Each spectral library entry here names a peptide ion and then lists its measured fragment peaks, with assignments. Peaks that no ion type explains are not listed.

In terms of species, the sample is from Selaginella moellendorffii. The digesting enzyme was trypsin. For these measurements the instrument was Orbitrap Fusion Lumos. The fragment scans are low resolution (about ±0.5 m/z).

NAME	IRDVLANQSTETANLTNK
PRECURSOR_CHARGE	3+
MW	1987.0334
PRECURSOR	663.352
Ion m/z|rel. int.|annotation
362.3|32|y3
496.5|29|y9(2+)
499.5|77|b9(2+)
589.4|49|y5
590.4|24|y5 13C
597.6|40|b5
605.7|100|b11-18(2+)
614.5|55|b11(2+)
696.7|22|y13(2+)
700.6|27|b13(2+)
757.7|32|b14(2+)
761.6|89|y7
762.7|34|y7 13C
782.7|24|b7
814.2|73|b15(2+)
855.9|64|b16-18(2+)
864.8|92|b16(2+)
890.7|67|y8
891.7|30|y8 13C
991.7|56|y9
992.7|32|y9 13C
997.8|26|b9
1078.7|47|y10
1079.8|23|y10 13C
Assignment confidence: 99%

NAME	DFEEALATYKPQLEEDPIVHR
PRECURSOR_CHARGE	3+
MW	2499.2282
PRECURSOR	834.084
Ion m/z|rel. int.|annotation
592.4|14|b5
621.5|21|y5
667.2|22|y11(2+)
705.4|19|b6
706.5|8|b6 13C
731.3|32|y12(2+)
812.8|45|y13(2+)
863.4|61|y14(2+)
865.7|8|y7
898.9|100|y15(2+)
991.0|32|y17(2+)
1119.6|20|y19(2+)
1332.9|8|y11
Assignment confidence: 99%